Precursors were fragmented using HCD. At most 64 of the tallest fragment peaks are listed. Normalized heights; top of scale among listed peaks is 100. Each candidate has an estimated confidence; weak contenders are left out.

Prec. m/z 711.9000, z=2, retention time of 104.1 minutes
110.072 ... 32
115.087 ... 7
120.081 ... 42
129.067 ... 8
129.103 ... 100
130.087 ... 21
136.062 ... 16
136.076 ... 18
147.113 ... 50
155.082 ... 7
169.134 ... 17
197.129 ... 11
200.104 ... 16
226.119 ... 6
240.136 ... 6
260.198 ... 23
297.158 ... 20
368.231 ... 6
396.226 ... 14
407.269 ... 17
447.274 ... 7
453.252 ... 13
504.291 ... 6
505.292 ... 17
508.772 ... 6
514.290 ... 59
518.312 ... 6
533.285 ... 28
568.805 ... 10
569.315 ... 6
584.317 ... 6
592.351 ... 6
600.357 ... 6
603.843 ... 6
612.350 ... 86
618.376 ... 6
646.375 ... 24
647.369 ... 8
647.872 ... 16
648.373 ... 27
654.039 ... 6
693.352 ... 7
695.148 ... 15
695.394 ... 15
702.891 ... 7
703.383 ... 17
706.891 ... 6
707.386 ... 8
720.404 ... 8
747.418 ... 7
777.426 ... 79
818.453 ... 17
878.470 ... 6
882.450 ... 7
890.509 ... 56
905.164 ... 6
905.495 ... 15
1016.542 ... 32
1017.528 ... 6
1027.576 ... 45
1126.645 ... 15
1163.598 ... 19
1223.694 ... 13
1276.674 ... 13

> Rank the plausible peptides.
AGAPVHLGQGQFLK
Match confidence: near certain

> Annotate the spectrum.
147.113 [y(1)], 260.198 [y(2)], 407.269 [y(3)], 592.351 [y(5)], 720.404 [y(6)], 777.426 [y(7)], 890.509 [y(8)], 1027.576 [y(9)], 514.290 [y(9)²⁺], 1126.645 [y(10)], 1223.694 [y(11)], 612.350 [y(11)²⁺], 647.872 [y(12)²⁺], 129.067 [b(2)], 200.104 [b(3)], 297.158 [b(4)], 396.226 [b(5)], 533.285 [b(6)], 646.375 [b(7)], 703.383 [b(8)], 1016.542 [b(11)], 508.772 [b(11)²⁺], 1163.598 [b(12)], 1276.674 [b(13)], 129.103 [y(1)-H2O], 130.087 [y(1)-NH3], 603.843 [y(11)-NH3²⁺], 368.231 [a(5)], 505.292 [a(6)], 618.376 [a(7)], 702.891 [parent-H2O²⁺], 169.134 [internal PV-CO], 197.129 [internal PV], 226.119 [internal GAP], 447.274 [internal PVHL], 110.072 [H immonium], 120.081 [F immonium]

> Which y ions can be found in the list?
y1, y2, y3, y5, y6, y7, y8, y9, y10, y11 and y12.

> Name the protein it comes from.
Nestin (NES, P48681), residues 1592 to 1605.

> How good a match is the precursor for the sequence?
The calculated m/z comes out at 711.8962, for an error of +5.3 ppm.